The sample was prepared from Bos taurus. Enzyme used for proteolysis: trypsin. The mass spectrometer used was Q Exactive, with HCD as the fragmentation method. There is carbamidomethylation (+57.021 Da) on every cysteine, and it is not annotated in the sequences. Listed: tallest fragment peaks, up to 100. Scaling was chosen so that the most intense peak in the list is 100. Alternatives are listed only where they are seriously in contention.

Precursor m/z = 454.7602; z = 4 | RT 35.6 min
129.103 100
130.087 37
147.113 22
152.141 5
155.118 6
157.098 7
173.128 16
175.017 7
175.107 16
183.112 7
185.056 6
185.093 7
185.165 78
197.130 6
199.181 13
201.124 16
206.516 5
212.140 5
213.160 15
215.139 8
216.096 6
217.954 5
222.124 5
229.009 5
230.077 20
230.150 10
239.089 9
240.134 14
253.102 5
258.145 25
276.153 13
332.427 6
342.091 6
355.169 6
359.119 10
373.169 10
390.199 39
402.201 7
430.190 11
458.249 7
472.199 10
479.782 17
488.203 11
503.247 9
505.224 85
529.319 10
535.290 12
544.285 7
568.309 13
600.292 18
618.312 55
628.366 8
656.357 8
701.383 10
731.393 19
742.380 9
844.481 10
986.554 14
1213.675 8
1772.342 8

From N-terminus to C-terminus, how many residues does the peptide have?
Length: 16 residues.

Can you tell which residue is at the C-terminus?
Lysine (K)

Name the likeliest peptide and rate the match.
LVTTKGDKELLIDNEK
Confidence: 0.99

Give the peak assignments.
129.10 (y1-18) | 505.22 (y4) | 185.17 (a2) | 618.31 (y5) | 390.20 (y3) | 130.09 (y1-17) | 258.15 (y2-18) | 147.11 (y1) | 230.08 (int(DN)) | 731.39 (y6) | 600.29 (y5-18) | 201.12 (int(VT)) | 173.13 (int(VT-28)) | 213.16 (b2) | 568.31 (y15^3) | 276.15 (y2) | 535.29 (y14^3) | 430.19 (int(GDKE)) | 488.20 (y4-17) | 230.15 (int(TK)) | 373.17 (y3-17) | 701.38 (y12^2) | 359.12 (int(DNE)) | 844.48 (y7) | 183.11 (int(VT-18)) | 402.20 (int(TKGD)) | 212.14 (int(TK-18))

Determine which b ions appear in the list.
b2.

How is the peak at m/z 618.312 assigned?
Ion: y5. m/z: 618.312. Corresponds to the last 5 residues (IDNEK), charge 1+.